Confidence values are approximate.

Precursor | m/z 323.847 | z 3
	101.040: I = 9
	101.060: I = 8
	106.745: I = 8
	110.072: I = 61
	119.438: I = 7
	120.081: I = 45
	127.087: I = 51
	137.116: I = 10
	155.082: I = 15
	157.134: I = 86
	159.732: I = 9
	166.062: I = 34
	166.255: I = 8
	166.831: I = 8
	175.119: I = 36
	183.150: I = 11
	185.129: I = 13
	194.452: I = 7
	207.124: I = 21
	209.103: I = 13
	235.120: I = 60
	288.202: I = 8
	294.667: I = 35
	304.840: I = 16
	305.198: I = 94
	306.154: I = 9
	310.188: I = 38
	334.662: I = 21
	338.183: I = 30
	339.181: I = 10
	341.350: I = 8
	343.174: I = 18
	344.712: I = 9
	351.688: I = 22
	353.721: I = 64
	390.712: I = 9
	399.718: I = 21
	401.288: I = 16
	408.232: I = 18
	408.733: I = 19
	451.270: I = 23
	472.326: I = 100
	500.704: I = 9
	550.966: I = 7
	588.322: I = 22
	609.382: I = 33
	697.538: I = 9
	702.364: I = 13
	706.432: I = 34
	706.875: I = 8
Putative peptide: GPLNHLYR (high)
Molecular formula: C44H68N14O11 | Theoretical neutral mass: 968.5192 Da | Intensity explained: 32% | Bond coverage: 7 of 7 | From protein: Protein zwilch homolog (ZWILCH, Q9H900)
Ions assigned: 110.07 -> imm. H, 127.09 -> a2, 155.08 -> b2, 175.12 -> y1, 294.67 -> y4(2+), 304.84 -> y7(3+), 338.18 -> y2, 343.17 -> y5-17(2+), 351.69 -> y5(2+), 399.72 -> y6-17(2+), 408.23 -> y6(2+), 408.73 -> y6(2+) 13C, 451.27 -> y3, 588.32 -> y4, 702.36 -> y5

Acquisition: Sample: Homo sapiens. Experimental condition: strain: SNU-1; material: cells; health: stomach cancer; fraction: fraction 7. Digestion was done with trypsin. Setup: Q Exactive, HCD.